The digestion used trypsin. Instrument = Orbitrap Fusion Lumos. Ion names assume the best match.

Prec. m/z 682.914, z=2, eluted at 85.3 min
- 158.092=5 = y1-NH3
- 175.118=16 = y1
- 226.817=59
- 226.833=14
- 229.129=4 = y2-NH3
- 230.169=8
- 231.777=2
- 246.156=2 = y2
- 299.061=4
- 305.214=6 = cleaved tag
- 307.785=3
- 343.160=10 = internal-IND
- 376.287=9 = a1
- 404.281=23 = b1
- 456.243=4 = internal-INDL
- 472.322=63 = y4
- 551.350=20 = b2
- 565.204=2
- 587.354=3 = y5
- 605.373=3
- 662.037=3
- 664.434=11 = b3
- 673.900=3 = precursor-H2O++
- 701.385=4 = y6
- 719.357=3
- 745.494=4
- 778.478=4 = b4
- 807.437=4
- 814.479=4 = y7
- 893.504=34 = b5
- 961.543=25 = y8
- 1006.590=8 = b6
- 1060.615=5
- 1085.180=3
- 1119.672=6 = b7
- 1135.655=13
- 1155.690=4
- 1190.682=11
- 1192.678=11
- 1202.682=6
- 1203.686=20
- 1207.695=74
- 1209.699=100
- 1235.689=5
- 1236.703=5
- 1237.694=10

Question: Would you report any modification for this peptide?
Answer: Yes, it is modified: a TMTpro tag on the N-terminus.

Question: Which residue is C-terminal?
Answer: R, arginine.

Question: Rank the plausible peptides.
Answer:
1) [+304.2071]-VFINDLLAR (almost certain)

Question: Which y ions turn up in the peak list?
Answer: y1, y2, y4, y5, y6, y7 and y8.

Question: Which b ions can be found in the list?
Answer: b1, b2, b3, b4, b5, b6 and b7.